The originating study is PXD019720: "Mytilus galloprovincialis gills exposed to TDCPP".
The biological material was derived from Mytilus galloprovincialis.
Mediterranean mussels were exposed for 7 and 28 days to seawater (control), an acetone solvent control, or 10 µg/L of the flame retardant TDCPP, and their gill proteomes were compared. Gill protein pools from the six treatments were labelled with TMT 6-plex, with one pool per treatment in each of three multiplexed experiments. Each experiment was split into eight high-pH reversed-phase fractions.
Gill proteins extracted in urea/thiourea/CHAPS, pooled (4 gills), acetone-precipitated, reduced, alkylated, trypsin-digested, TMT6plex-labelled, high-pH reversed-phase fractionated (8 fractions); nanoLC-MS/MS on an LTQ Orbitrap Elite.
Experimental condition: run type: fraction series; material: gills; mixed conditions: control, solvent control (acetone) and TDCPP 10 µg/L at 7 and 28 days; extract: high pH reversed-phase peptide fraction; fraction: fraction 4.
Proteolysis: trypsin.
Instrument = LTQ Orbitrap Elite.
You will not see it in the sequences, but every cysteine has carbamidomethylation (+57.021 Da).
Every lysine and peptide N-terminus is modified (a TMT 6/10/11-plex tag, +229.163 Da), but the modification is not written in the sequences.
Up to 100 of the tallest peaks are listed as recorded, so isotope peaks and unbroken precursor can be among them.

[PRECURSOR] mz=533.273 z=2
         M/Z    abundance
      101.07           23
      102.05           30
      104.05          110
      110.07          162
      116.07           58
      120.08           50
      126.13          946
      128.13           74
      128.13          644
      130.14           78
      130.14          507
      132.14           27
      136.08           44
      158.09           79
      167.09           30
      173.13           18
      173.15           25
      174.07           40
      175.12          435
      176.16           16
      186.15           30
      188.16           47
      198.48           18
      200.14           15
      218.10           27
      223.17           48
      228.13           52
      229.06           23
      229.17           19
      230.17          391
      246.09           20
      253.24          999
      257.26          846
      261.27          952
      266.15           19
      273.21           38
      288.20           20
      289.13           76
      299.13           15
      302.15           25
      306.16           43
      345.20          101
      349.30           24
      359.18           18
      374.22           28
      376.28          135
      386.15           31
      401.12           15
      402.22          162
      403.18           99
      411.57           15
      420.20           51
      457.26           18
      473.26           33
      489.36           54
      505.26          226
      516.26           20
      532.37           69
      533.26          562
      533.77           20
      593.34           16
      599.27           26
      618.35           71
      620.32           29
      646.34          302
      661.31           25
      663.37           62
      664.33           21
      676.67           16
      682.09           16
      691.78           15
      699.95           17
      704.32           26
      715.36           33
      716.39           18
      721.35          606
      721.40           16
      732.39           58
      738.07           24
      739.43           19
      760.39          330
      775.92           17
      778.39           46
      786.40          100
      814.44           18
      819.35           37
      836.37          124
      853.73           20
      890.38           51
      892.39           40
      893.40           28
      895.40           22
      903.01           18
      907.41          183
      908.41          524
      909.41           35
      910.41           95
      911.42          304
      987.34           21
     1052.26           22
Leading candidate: DGMLNMR
Match confidence: fairly confident
Molecular formula: C40[13C]4H77N12[15N]O13S2 | Monoisotopic mass: 1064.5310 Da | Explained intensity: 45% | Backbone bonds with an ion: 5 of 6 | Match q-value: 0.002 | Protein match: Epidermal growth factor receptor kinase substrate 8 (MGAL_10B049922, A0A8B6GM96) | Position in protein: 283-289 | Organism: Mytilus galloprovincialis | Measured neutral mass: 1064.531 Da | Order not fixed by the main ion series: M3-L4
Fragment annotation: 126.13 = reporter ion, 128.13 = reporter ion, 721.35 = y6, 130.14 = reporter ion, 175.12 = y1, 230.17 = cleaved tag, 760.39 = b5, 646.34 = b4, 505.26 = a3, 402.22 = b2, 104.05 = immonium M, 345.20 = b1, 403.18 = y3-NH3, 158.09 = y1-NH3, 130.14 = reporter ion, 289.13 = y2-NH3, 128.13 = reporter ion, 618.35 = a4, 732.39 = a5, 420.20 = y3, 306.16 = y2, 374.22 = a2, 704.32 = y6-NH3, 302.15 = GML internal, 664.33 = y5, 516.26 = y4-NH3, 359.18 = MLN internal